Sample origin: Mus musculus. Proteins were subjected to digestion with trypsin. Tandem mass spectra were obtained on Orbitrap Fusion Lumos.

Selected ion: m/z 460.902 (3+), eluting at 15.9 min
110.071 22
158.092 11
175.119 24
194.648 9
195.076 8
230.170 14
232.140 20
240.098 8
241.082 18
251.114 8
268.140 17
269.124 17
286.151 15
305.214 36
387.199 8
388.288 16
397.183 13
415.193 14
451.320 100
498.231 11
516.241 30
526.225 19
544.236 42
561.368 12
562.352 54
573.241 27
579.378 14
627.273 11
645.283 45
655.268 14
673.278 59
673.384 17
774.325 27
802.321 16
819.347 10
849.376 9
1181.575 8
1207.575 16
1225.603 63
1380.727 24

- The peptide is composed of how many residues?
  Peptide length = 8 residues.

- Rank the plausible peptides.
  EREEEEQK(tmtpro)
Match confidence: 99%

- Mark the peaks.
  y_1 = 451.320 | y_2 = 579.378 | b_2 = 286.151 | b_3 = 415.193 | b_4 = 544.236 | b_5 = 673.278 | b_6 = 802.321 | y_2-H2O = 561.368 | y_2-NH3 = 562.352 | b_2-H2O = 268.140 | b_2-NH3 = 269.124 | b_3-H2O = 397.183 | b_4-H2O = 526.225 | b_5-H2O = 655.268 | a_3 = 387.199 | a_4 = 516.241 | a_5 = 645.283 | a_6 = 774.325 | intact tag = 305.214

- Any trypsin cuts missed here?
  After R2; 1 in total.

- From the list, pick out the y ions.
  y1 and y2.